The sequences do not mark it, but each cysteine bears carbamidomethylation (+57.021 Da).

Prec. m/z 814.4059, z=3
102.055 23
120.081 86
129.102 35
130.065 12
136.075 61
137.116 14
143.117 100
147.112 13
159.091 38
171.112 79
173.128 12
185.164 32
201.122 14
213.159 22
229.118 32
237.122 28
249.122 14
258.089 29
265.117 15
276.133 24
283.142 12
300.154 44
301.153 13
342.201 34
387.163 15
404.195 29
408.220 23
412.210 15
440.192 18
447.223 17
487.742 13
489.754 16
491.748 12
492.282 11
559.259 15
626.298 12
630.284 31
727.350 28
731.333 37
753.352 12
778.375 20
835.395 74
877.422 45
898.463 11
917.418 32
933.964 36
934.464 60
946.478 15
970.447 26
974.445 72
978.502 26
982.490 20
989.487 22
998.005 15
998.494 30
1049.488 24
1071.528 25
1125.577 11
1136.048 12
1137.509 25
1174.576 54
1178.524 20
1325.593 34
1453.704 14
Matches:
1. GLEFQISNVKFEDVGGNDMTLK - confident, 99%
Modified residues: none | Matched intensity: 48% | From protein: Nuclear valosin-containing protein-like (NVL, O15381) | Location: 254-275 | Neutral mass: 2440.196 Da | Order taken from the database: G1-L2, S7-V9, G16-D18, M19-L21
Fragment annotation:
- y1, 147.112
- y4, 492.282
- y7, 778.375
- y8, 835.395
- y9, 934.464
- y10, 1049.488
- y11, 1178.524
- y12, 1325.593
- y13, 1453.704
- y13²⁺, 727.350
- y16²⁺, 877.422
- y17²⁺, 933.964
- y19²⁺, 1071.528
- y20²⁺, 1136.048
- b2, 171.112
- b3, 300.154
- b4, 447.223
- y1-H2O, 129.102
- y18-NH3²⁺, 989.487
- a2, 143.117
- internal-IS-CO, 173.128
- internal-IS, 201.122
- internal-FQ, 276.133
- imm(E), 102.055
- imm(F), 120.081

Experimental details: The sample was prepared from Homo sapiens. Sample details: extract: whole proteome; method: triplex SILAC (light/medium/heavy), basic reversed-phase fractionation, Q Exactive; silac mix: light lenalidomide 1 uM, medium lenalidomide 10 uM, heavy DMSO; fraction: 13. Enzyme: trypsin. Precursor fragmentation: HCD.